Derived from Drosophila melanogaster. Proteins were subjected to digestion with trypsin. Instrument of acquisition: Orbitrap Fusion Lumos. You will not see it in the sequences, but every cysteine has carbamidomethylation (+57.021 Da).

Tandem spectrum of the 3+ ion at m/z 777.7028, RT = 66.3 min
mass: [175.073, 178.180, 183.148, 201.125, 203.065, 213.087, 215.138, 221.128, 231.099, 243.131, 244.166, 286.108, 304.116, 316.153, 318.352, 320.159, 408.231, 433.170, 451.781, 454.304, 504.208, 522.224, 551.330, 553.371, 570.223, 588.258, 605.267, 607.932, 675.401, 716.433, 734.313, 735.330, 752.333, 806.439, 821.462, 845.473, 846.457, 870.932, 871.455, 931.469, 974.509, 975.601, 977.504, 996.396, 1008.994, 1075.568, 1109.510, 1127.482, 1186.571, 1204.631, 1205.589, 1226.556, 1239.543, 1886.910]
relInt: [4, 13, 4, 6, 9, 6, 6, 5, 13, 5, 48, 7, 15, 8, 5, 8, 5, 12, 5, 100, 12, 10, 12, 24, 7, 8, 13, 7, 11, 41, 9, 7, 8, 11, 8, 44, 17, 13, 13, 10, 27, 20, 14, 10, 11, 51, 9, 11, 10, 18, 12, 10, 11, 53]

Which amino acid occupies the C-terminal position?
Lysine [K].

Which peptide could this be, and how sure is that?
SDTFATEFDLETEEYVPLPK [very high, 99%]

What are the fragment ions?
175.07 a2+, 203.07 b2+, 213.09 int TE-H2O, 231.10 int TE, 244.17 y2+, 286.11 b3-H2O+, 304.12 b3+, 320.16 int TFA, 433.17 b4-H2O+, 454.30 y4+, 504.21 b5-H2O+, 522.22 b5+, 553.37 y5+, 605.27 b6-H2O+, 716.43 y6+, 734.31 b7-H2O+, 845.47 y7+, 974.51 y8+, 996.40 b9-H2O+, 1075.57 y9+, 1127.48 b10+, 1204.63 y10+

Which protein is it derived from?
RuvB-like helicase 1 (pont, Q9VH07), residues 206 to 225.

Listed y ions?
y2, y4, y5, y6, y7, y8, y9 and y10.